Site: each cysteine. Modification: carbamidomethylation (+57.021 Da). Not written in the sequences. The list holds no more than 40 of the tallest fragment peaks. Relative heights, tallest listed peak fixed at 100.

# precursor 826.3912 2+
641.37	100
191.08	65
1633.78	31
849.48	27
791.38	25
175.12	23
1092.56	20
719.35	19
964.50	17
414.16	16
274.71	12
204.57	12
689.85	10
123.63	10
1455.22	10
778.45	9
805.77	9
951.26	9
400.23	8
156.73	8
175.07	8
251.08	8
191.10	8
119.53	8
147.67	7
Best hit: EGSSAQQDAHPQQIR
Confidence: 90%
Other candidates: none in contention
Molecular formula: C66H106N24O26 | Mass error: -1.9 ppm | Matched intensity: 46% | Backbone bonds with an ion: 6 of 14 | Protein's organism: Streptomyces rimosus | Precursor neutral mass: 1650.768 Da | Order taken from the database: E1-S3, S4-Q6, A9-H10, P11-I14
Ion assignments:
175.07	SS internal
175.12	y1
414.16	b5-18
641.37	y5
689.85	y12(2+)
849.48	y7
964.50	y8
1092.56	y9

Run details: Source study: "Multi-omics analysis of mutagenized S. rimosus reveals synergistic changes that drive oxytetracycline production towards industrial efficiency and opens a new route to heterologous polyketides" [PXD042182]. The sample is from Streptomyces rimosus subsp. rimosus. The sample: material: cells. Proteins were cut into peptides with trypsin. Which instrument? Q Exactive HF. These are deconvoluted peaks, so an ion of higher charge, the precursor included, can appear at its 1+ m/z.